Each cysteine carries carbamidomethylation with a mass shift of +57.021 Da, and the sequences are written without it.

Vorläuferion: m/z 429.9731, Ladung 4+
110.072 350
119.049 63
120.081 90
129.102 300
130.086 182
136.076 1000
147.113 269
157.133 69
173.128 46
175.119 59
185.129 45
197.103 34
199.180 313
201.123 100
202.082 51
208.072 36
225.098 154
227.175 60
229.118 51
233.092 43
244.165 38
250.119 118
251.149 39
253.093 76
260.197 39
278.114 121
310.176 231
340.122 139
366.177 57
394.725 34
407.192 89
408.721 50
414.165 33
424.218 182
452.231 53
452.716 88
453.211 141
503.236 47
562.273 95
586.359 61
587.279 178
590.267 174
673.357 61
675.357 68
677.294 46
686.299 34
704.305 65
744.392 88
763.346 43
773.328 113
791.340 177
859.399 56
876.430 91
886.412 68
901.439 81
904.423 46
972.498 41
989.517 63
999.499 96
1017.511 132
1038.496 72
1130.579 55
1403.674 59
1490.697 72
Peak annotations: y1 = 147.11, y2 = 310.18, y3 = 424.22, y4 = 587.28, y7 = 901.44, y8 = 1038.50, y11 = 1403.67, y12 = 1490.70, b2 = 227.18, b7²⁺ = 408.72, b8²⁺ = 452.23, b9 = 1017.51, b10 = 1130.58, y1-H2O = 129.10, y1-NH3 = 130.09, y3-NH3 = 407.19, b9-H2O = 999.50, a2 = 199.18, a9 = 989.52, IS-CO internal = 173.13, SH-CO internal = 197.10, IS internal = 201.12, SN internal = 202.08, SH internal = 225.10, DI internal = 229.12, YN-CO internal = 250.12, IH internal = 251.15, HD internal = 253.09, YN internal = 278.11, SHD internal = 340.12, HDI internal = 366.18, ISHD internal = 453.21, HDIH internal = 503.24, H immonium = 110.07, Y immonium = 136.08
Peptide: LISHDIHSNIYNYK
Reliability: confident, 99%
Lower-ranked matches: -
Theoretical neutral mass: 1715.8631 Da | Share of listed intensity explained: 72% | Bonds covered: 10 of 13 | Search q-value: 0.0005 | Neutral mass: 1715.863 Da | Residues the ladder does not order: H4-I6

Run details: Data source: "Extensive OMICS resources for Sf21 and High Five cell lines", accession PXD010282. The study's record names Spodoptera frugiperda and Trichoplusia ni. The peptides result from digestion with trypsin. Charge deconvolution was applied to those fragments whose charge was readable.